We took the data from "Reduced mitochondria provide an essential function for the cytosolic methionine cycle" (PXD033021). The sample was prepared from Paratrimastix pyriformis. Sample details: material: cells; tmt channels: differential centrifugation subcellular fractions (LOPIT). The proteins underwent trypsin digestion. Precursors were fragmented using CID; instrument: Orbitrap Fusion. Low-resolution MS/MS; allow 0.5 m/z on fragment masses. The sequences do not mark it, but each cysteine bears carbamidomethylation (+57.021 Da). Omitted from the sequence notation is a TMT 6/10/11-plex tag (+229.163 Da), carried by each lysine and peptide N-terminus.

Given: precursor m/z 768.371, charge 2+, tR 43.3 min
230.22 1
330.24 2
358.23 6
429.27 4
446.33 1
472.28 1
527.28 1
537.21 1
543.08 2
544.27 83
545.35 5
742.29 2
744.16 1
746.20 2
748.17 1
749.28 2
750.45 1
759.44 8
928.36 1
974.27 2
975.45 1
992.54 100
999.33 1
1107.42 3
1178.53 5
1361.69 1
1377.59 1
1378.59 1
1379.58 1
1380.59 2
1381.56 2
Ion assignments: 330.24 a1, 358.23 b1, 429.27 b2, 527.28 b3-17, 537.21 y5, 544.27 b3, 545.35 b3 isotope, 759.44 p-18^2, 992.54 y10, 1107.42 y11, 1178.53 y12
Leading candidate: QADPEGTASGSMR, very high, 99%
Elemental formula: C58[13C]4H103N18[15N]O24S
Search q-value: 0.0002
Source protein: Adaptor protein complex 1 (AP-1) (PAPYR_3422, A0ABQ8UMI6)
Protein positions: 436-448
Organism: Paratrimastix pyriformis
Residues the ladder does not order: P4-A8, S9-R13